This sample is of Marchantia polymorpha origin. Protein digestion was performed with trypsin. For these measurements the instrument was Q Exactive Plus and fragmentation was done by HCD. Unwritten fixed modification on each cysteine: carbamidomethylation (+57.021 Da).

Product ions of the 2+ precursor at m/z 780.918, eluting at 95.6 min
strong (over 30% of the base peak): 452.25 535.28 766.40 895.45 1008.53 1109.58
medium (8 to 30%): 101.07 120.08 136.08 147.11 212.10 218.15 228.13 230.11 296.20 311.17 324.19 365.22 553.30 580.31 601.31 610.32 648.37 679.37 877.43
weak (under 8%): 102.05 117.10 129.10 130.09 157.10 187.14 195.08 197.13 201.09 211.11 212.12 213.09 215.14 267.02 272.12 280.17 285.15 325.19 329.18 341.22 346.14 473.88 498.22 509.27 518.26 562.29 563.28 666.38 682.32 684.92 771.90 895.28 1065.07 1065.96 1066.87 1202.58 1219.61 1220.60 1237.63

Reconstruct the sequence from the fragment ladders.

Precursor m/z 780.918 at 2+ works out to 1559.821 Da neutral mass.

Series: y; read from: C-terminus; start: water plus a proton (19.018):
y1 147.11: +128.09 = K
y2 218.15: +71.04 = A
y3 365.22: +147.07 = F
y5 580.31: +215.09 = a gap that could be N + T, or Q + S
y6 679.37: +99.06 = V
y7 766.40: +87.03 = S
y8 895.45: +129.05 = E
y9 1008.53: +113.08 = L/I
y11 1237.63: +229.10 = a gap that could be Q + T
What is left from the last y ion to MH+: 323.20 = an unresolved gap

b-ion ladder, read starting at the N-terminus, from a single proton (1.007):
b(n) 324.19: +323.18 = an unresolved gap
b(n) 452.25: +128.06 = Q
b(n) 553.30: +101.05 = T
b(n) 666.38: +113.08 = L/I
b(n) 1109.58: +443.20 = an unresolved gap

b 1109.58 plus y 580.31 differs from the neutral mass plus two protons by 128.05 = Q
b 1109.58 plus y 365.22 differs from the neutral mass plus two protons by 87.04 = S

Reading, N- to C-terminus: <gap 323.18>QTLESVQSFAK (unresolved stretches are given as masses). I and L are not distinguished.

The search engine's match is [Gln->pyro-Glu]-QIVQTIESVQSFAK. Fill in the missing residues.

- [Gln->pyro-Glu]-QIV: calculated 323.185, observed 323.18
Total: 1559.820 Da calculated, 1559.821 Da from the precursor.

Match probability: 99%
Explained peaks: 147.11 (y1) | 218.15 (y2) | 365.22 (y3) | 580.31 (y5) | 679.37 (y6) | 766.40 (y7) | 895.45 (y8) | 1008.53 (y9) | 1237.63 (y11) | 324.19 (b3) | 452.25 (b4) | 553.30 (b5) | 666.38 (b6) | 1109.58 (b10) | 129.10 (y1-H2O) | 130.09 (y1-NH3) | 562.29 (y5-H2O) | 563.28 (y5-NH3) | 610.32 (y11-H2O++) | 535.28 (b5-H2O) | 648.37 (b6-H2O) | 197.13 (a2) | 296.20 (a3) | 771.90 (precursor-H2O++) | 187.14 (TI-CO internal) | 212.10 (QT-H2O internal) | 215.14 (TI internal) | 228.13 (VQ internal) | 230.11 (QT internal) | 311.17 (VQT-H2O internal) | 329.18 (VQT internal) | 341.22 (IVQ internal) | 101.07 (Imm-Q) | 102.05 (Imm-E) | 120.08 (Imm-F)